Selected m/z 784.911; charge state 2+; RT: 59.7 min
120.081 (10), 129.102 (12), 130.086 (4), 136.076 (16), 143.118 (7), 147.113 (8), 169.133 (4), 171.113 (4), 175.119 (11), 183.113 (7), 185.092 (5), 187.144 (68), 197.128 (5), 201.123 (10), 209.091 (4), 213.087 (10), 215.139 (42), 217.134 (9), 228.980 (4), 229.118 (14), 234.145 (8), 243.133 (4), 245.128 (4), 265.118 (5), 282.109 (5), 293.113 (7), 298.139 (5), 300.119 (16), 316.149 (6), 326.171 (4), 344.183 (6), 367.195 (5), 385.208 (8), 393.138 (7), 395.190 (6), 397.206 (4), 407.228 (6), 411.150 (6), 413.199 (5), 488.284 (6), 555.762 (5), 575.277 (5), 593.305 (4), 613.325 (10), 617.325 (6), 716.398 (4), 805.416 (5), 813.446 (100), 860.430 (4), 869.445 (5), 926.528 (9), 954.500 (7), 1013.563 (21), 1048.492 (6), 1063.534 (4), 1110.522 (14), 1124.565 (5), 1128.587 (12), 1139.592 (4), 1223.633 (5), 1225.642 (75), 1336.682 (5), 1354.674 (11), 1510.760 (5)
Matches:
1. TLEPDSLPVELAER | 99%
Bond coverage: 10 of 13
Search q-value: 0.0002
Residues the ladder does not order: T1-L2, L11-E13
Fragment matches: 175.12: y1; 183.11: int. SL-18; 185.09: int. PD-28; 187.14: a2; 197.13: b2-18; 201.12: int. SL; 213.09: int. PD; 215.14: b2; 229.12: int. VE; 243.13: int. LE; 282.11: int. PDS-18; 298.14: int. DSL-18; 300.12: int. PDS; 316.15: int. DSL; 326.17: b3-18; 344.18: b3; 407.23: y7^2; 488.28: y4; 613.33: y11^2; 617.33: y5; 716.40: y6; 813.45: y7; 926.53: y8; 1013.56: y9; 1063.53: b10-18; 1128.59: y10; 1225.64: y11; 1336.68: y12-18; 1354.67: y12

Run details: The protein sample was treated with trypsin for digestion. Mass spectrometer Orbitrap Exploris 480, fragmentation HCD.